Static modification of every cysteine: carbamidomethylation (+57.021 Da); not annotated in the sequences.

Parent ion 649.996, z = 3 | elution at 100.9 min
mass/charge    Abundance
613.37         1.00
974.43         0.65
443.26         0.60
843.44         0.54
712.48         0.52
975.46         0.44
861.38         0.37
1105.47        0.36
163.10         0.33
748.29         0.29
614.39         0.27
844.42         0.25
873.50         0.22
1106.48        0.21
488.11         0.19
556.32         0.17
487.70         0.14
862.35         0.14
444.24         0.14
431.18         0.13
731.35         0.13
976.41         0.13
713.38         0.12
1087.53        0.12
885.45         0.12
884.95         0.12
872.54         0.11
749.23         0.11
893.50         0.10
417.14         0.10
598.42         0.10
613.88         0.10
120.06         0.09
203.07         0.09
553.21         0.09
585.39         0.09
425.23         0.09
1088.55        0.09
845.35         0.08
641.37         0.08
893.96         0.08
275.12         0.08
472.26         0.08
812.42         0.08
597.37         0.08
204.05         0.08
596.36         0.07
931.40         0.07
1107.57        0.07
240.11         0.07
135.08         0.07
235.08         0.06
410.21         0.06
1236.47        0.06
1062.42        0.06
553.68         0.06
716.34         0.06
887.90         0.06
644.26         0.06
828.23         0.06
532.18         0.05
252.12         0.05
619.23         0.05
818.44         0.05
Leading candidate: (+43.01)-SKAECEILMMVGLPAAGK (confidence 70%) or SK(+43.01)AECEILMMVGLPAAGK (confidence 15%)
The site of the modification is ambiguous.
Protein: Heterogeneous nuclear ribonucleoprotein U-like protein 1 (HNRNPUL1, Q9BUJ2)
Precursor neutral mass: 1946.966 Da
Peak annotations, assuming the first: y(3) = 275.12; y(5)-H2O = 425.23; b(7)^2 or a(4) = 431.18; y(5) = 443.26; y(5) 13C = 444.24; y(10)^2 or b(8)^2 = 487.70; b(9)^2 = 553.21; y(6) = 556.32; y(7)-NH3 = 596.36; y(7) = 613.37; b(5) = 619.23; y(8) = 712.48; y(8) 13C = 713.38; b(6) = 748.29; b(6) 13C = 749.23; y(9) = 843.44; y(9) 13C = 844.42; b(7) = 861.38; b(7) 13C = 862.35; b(8) or y(10) = 974.43; y(11) = 1087.53; y(11) 13C = 1088.55; b(9) = 1105.47; b(9) 13C = 1106.48; b(10) = 1236.47

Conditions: The sample material stems from Homo sapiens. Digestion protease: trypsin. MS/MS on Orbitrap Fusion Lumos, fragmentation by HCD. Fragment tolerance: 0.5 m/z.